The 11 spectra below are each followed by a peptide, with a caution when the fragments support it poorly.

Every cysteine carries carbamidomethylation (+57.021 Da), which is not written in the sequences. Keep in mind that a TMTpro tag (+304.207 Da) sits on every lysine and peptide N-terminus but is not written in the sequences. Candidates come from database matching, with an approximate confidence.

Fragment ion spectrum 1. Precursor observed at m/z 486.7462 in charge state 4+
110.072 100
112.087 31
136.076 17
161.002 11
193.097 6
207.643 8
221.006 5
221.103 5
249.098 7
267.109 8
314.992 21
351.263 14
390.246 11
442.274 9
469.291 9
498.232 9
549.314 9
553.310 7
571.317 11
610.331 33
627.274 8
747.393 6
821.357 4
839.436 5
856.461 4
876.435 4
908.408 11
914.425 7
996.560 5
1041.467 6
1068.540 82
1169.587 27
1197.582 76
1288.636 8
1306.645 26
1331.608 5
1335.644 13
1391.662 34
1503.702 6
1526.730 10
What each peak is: -
Possible sequences: unassigned
Observed mass: 1942.956 Da

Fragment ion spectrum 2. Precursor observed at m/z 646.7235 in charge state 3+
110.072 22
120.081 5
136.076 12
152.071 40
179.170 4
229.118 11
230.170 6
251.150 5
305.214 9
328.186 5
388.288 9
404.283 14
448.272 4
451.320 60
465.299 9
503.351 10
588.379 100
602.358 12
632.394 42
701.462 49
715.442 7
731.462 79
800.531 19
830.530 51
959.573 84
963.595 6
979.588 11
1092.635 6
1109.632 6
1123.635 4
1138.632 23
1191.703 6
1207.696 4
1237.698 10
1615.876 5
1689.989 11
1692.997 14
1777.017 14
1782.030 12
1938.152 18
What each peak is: y1 = 451.32; y2 = 588.38; y3 = 701.46; b1 = 404.28; b9 = 1237.70; parent = 1938.15; immonium H = 110.07; immonium F = 120.08; tag ion = 305.21
Possible sequences:
* VARSMFGIAIHK, probability 55%
* EKENQLHK, probability 10%
* something unlisted, probability 35%
Observed mass: 1937.149 Da

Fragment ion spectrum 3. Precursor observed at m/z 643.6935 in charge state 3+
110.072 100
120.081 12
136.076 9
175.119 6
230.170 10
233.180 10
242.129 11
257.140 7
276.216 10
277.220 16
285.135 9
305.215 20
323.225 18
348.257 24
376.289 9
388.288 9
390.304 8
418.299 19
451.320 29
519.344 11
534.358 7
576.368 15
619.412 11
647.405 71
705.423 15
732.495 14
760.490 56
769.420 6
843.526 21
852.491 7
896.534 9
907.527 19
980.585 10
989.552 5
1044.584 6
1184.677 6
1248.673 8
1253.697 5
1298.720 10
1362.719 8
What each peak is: -
Possible sequences: not identified
Observed mass: 1928.059 Da

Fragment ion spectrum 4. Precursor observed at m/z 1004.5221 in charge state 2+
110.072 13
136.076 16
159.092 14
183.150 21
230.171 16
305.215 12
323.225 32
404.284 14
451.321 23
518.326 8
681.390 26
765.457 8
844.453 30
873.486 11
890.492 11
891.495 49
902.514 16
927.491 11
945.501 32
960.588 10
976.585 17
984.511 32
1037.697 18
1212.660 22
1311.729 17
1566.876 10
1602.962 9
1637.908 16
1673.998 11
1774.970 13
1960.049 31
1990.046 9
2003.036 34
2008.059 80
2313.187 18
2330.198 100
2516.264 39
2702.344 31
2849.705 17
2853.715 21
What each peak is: -
Possible sequences: no reliable match
Observed mass: 2007.030 Da

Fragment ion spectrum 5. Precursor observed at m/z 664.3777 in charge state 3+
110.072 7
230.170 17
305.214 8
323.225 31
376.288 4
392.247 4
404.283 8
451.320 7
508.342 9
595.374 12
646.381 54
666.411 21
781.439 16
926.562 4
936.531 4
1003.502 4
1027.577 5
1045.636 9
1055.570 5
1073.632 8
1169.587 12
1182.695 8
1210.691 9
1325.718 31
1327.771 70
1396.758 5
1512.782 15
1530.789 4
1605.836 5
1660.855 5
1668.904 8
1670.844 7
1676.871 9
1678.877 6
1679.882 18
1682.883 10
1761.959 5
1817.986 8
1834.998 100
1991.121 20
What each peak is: -
Possible sequences: no confident match
Observed mass: 1990.111 Da

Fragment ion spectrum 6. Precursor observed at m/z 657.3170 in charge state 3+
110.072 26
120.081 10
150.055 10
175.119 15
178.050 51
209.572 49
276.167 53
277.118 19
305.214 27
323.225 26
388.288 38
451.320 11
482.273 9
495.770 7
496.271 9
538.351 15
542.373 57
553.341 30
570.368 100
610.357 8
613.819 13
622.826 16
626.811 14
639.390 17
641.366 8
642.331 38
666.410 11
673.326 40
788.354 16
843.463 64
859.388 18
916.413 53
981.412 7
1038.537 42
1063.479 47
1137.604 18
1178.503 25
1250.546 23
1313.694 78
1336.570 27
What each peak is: -
Possible sequences: unidentified
Observed mass: 1968.929 Da

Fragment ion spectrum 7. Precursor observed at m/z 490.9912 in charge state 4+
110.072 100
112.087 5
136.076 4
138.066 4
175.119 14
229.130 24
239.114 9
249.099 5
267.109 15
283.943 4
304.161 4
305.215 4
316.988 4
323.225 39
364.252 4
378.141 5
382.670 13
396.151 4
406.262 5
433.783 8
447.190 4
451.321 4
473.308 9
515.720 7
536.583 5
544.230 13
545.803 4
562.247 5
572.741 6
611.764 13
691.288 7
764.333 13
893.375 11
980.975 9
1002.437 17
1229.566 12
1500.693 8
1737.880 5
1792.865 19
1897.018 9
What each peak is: -
Possible sequences: no confident match
Observed mass: 1959.936 Da

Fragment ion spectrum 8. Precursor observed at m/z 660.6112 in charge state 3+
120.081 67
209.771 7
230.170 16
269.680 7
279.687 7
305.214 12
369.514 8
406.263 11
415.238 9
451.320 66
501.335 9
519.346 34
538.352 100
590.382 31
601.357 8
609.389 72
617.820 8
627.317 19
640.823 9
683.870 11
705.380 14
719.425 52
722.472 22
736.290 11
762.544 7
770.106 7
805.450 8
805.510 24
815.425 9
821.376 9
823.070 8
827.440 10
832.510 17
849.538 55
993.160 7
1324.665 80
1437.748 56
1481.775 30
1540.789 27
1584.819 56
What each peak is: -
Possible sequences: unknown
Observed mass: 1978.812 Da

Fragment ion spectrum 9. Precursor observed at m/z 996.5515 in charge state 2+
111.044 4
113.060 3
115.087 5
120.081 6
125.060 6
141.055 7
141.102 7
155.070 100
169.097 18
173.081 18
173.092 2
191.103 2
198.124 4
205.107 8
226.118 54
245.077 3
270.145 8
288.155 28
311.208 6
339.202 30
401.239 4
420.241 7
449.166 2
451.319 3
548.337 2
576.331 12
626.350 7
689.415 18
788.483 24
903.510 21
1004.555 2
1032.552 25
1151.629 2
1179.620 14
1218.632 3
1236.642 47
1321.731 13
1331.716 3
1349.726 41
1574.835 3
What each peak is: -
Possible sequences: no peptide assigned
Observed mass: 1991.088 Da

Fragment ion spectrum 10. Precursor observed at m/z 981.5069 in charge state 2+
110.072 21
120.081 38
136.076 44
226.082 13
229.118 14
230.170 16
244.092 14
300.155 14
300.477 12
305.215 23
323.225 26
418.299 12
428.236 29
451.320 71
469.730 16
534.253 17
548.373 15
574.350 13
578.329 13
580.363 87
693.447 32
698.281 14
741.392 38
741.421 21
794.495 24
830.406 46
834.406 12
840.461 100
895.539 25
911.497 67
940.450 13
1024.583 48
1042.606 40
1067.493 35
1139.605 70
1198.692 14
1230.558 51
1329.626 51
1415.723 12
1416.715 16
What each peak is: -
Possible sequences: unassigned
Observed mass: 1960.999 Da

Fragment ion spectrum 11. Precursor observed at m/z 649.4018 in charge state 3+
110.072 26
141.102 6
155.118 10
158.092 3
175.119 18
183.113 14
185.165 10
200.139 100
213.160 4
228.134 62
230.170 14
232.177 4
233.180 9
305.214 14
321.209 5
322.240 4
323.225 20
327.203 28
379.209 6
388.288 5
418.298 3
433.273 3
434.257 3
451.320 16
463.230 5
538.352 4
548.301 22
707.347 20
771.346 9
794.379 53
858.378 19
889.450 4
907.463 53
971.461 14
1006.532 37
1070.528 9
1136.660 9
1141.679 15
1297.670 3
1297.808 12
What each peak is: -
Possible sequences: unknown
Observed mass: 1945.184 Da

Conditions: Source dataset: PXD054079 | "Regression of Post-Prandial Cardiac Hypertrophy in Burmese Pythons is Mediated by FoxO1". Species of origin: Python bivittatus. The protease used was trypsin. Spectra from Q Exactive HF-X. These are deconvoluted peaks, so an ion of higher charge, the precursor included, can appear at its 1+ m/z.